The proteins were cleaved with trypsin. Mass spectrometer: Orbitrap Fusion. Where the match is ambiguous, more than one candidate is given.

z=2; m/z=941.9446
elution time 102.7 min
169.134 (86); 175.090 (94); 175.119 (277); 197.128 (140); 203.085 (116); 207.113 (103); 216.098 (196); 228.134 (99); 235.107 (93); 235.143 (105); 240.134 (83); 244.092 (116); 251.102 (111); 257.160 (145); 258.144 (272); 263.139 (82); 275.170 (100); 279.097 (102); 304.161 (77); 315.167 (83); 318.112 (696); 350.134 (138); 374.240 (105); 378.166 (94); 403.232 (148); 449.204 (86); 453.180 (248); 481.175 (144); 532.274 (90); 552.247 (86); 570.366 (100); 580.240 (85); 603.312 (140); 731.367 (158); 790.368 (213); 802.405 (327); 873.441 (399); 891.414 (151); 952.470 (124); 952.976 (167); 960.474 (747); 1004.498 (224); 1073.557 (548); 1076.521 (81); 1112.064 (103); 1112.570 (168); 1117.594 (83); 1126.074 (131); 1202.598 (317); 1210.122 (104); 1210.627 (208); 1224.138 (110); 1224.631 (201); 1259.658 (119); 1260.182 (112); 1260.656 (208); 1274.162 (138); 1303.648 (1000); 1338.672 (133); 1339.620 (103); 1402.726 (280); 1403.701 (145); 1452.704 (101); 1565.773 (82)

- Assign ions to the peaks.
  {"175.12": "y(1)", "304.16": "y(2)", "403.23": "y(3)", "532.27": "y(4)", "603.31": "y(5)", "731.37": "y(6)", "802.41": "y(7)", "873.44": "y(8)", "960.47": "y(9)", "1073.56": "y(10)", "1202.60": "y(11)", "1303.65": "y(12)", "1402.73": "y(13)", "1565.77": "y(14)", "203.09": "b(2)", "318.11": "b(3)", "481.18": "b(4)", "580.24": "b(5)", "175.09": "a(2)", "453.18": "a(4)", "552.25": "a(5)", "235.14": "internal YV-CO", "251.10": "internal DY-CO", "263.14": "internal YV", "279.10": "internal DY", "350.13": "internal ADY", "378.17": "internal DYV", "449.20": "internal ADYV"}

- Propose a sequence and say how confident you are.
  MADYVTELSAAQAEVER (0.99)

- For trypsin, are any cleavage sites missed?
  Missed sites: 0.